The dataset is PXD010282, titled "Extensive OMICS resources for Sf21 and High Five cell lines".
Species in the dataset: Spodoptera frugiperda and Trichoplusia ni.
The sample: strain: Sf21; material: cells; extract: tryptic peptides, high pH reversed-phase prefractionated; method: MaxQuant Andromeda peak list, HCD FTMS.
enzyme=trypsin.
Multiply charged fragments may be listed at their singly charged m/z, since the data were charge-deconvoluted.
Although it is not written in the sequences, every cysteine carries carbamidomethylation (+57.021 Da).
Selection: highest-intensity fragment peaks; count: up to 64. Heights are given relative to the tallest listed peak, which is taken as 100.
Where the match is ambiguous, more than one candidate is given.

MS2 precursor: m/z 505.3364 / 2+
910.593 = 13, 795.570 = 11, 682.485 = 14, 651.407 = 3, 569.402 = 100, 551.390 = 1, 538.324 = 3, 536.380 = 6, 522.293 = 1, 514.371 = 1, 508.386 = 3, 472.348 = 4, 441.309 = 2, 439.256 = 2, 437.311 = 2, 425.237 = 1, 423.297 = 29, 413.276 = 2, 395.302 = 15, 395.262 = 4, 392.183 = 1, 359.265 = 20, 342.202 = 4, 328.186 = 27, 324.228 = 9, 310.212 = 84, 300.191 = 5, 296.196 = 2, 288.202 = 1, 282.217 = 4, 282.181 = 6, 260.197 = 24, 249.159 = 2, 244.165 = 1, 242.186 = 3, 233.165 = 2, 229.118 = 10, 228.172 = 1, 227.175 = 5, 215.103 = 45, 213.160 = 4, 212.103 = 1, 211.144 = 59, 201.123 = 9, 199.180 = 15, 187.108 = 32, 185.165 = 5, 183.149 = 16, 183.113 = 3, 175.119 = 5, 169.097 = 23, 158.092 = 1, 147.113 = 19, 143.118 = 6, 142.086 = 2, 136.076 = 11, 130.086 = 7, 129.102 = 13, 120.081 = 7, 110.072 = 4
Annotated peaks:
y5+ 569.402
int. PLV 310.212
int. IP 211.144
b2+ 215.103
a2+ 187.108
int. IPLV 423.297
b3+ 328.186
y2+ 260.197
y3+ 359.265
y1+ 147.113
int. IP-CO 183.149
int. LI-CO 199.180
y6+ 682.485
y8+ 910.593
y1-H2O+ 129.102
y7+ 795.570
int. DL 229.118
int. LIP 324.228
int. DL-CO 201.123
y1-NH3+ 130.086
int. LI 227.175
a3+ 300.191
int. LV-CO 185.165
int. DLI 342.202
y4+ 472.348
int. LV 213.160
y2-H2O+ 242.186
b6+ 651.407
b5+ 538.324
int. DLIP 439.256
int. LIPL 437.311
Sequence: VDLIPLVIK
Certainty: 0.99
Modifications: none | Formula: C49H88N10O12 | Precursor mass error: -0.1 ppm | Share of listed intensity explained: 83% | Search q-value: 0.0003 | Residues whose order the peaks leave open: none